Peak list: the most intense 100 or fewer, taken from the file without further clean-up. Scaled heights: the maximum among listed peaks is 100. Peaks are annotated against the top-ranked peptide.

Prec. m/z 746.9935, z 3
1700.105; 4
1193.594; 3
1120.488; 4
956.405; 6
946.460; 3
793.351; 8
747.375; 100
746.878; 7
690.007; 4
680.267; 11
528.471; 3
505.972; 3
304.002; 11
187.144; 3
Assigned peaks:
680.267,y5
793.351,y6
956.405,y7
1120.488,b11
Sequences that fit: {"AAEYQLNDSAGYYLNEM[Oxidation]DR": "60%"}
Observed mass: 2237.959 Da

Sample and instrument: Sample from Danio rerio. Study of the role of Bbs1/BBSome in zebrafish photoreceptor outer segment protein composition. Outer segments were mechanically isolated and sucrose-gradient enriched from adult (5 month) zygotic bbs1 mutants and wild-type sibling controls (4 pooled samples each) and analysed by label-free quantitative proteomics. Experimental condition: material: photoreceptor outer segments (retina); genotype: wild type sibling; time: adult, 5 months; extract: sucrose gradient enriched outer segments. Enzymatic digestion was performed using trypsin. The measurements used Q Exactive HF as the mass spectrometer and HCD for fragmentation.